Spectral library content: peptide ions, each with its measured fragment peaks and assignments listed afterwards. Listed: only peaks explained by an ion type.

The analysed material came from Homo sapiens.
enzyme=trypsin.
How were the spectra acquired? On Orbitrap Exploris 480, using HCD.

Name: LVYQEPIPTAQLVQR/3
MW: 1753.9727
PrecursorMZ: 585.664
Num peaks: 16
136.075 215 imm. Y
175.118 274 y1
185.164 367 a2
213.158 233 b2
402.244 277 y3
421.171 207 int(YQE)
456.765 795 y8^2
515.329 263 y4
633.324 467 b5
643.385 276 y5
714.426 355 y6
730.377 195 b6
815.467 380 y7
843.461 156 b7
894.514 251 y8-H2O
912.523 999 y8
Certainty: 99%

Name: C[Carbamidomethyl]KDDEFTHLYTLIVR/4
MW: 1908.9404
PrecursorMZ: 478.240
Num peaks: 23
110.071 237 imm. H
120.081 280 imm. F
133.043 66 a1
136.075 175 imm. Y
175.118 290 y1
194.139 77 y3^2
274.186 752 y2
387.270 999 y3
500.353 270 y4
507.804 62 y8^2
508.201 105 b8-H2O^2
517.204 290 b8^2
519.188 95 b4
573.747 319 b9^2
584.376 212 y5-NH3
601.402 112 y5
648.225 61 b5
655.276 279 b10^2
696.797 548 b11-H2O^2
705.803 218 b11^2
764.465 87 y6
896.340 118 b7
1033.397 77 b8
Certainty: 99%